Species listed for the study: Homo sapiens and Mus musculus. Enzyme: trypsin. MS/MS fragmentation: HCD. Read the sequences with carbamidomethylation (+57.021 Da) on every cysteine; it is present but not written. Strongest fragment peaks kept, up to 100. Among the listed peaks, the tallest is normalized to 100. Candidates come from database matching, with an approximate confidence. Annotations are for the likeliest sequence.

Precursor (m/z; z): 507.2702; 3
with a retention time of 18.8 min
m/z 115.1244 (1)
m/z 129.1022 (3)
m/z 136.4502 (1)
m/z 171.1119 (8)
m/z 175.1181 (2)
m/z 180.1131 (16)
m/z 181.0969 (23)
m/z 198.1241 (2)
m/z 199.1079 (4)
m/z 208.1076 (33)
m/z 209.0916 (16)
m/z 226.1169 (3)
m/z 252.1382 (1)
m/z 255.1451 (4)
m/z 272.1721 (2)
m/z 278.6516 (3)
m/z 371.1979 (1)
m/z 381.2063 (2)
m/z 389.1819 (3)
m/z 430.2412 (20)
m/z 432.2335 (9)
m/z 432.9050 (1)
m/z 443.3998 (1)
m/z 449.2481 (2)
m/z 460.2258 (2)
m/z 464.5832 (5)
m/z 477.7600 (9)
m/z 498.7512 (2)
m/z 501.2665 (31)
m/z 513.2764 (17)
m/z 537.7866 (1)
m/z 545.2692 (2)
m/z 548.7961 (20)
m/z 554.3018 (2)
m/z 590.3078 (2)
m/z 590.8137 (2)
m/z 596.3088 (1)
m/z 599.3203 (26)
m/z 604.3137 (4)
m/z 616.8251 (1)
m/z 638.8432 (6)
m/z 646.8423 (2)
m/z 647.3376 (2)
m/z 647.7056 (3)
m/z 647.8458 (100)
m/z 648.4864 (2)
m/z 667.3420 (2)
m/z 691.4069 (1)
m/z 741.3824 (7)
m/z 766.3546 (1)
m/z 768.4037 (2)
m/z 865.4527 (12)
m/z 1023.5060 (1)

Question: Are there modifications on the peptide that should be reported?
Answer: The answer is no.

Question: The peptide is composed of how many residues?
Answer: Length: 15 residues.

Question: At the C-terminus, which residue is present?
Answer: That is arginine (R).

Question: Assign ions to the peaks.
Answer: 171.11: int PT-CO; 175.12: y1; 181.10: int PT-H2O; 198.12: a2; 199.11: int PT; 208.11: b2-H2O; 209.09: b2-NH3; 226.12: b2; 255.15: y2-NH3; 272.17: y2; 371.20: y7²⁺; 381.21: b8-H2O²⁺; 430.24: y4; 432.23: y13³⁺; 449.25: y8²⁺; 464.58: y14³⁺; 477.76: y9²⁺; 501.27: precursor-H2O³⁺; 513.28: y10²⁺; 545.27: y5; 548.80: y11²⁺; 554.30: int PTAAGR; 590.31: y12-H2O²⁺; 590.81: y12-NH3²⁺; 599.32: y12²⁺; 638.84: y13-H2O²⁺; 647.85: y13²⁺; 741.38: y7

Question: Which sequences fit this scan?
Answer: QPPTAAGRPVDASPR - almost certain, 99%